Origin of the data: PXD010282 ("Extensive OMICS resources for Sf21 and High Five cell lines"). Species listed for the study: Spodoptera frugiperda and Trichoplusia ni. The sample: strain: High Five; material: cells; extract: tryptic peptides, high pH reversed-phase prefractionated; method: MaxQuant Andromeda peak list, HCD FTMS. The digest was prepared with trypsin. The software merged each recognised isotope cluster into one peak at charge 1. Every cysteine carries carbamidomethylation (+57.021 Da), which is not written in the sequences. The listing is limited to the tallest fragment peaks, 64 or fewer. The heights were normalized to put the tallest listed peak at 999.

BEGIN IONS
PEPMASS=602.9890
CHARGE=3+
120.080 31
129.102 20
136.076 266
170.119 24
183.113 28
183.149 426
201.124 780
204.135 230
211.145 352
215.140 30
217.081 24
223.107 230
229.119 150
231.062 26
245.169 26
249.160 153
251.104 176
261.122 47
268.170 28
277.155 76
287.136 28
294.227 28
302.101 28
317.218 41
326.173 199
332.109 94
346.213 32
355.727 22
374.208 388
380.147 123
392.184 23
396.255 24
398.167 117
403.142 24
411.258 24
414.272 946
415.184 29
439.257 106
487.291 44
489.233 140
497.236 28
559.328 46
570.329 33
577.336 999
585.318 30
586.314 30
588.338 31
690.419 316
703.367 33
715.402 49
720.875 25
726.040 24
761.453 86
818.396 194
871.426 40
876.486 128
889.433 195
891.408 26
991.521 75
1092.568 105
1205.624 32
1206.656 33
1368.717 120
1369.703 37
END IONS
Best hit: DLPIYITDDAIYPIGK
Posterior probability: 0.99
Alternative assignments: none close
Mods: none; Elemental formula: C85H131N17O26; Precursor error: +0.0 ppm; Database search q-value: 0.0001; Source protein: leucine--tRNA ligase (LOC113496341, A0A7E5VSN7)
Identified fragments: 577.336: y5, 414.272: y4, 201.124: a2, 183.149: int. LP-CO, 374.208: int. PIY, 211.145: int. LP, 690.419: y6, 136.076: immonium Y, 204.135: y2, 326.173: b3, 249.160: int. IY-CO, 229.119: b2, 876.486: y8, 1368.717: y12, 439.257: b4, 1092.568: y10, 332.109: int. TDD, 761.453: y7, 277.155: int. IY, 991.521: y9, 715.402: b6, 261.122: int. YP, 487.291: int. LPIY, 317.218: y3, 703.367: int. PIYITD, 588.338: int. PIYIT, 215.140: int. IT, 415.184: int. DDAI, 302.101: int. DDA, 231.062: int. DD, 411.258: a4, 217.081: int. TD, 129.102: y1-H2O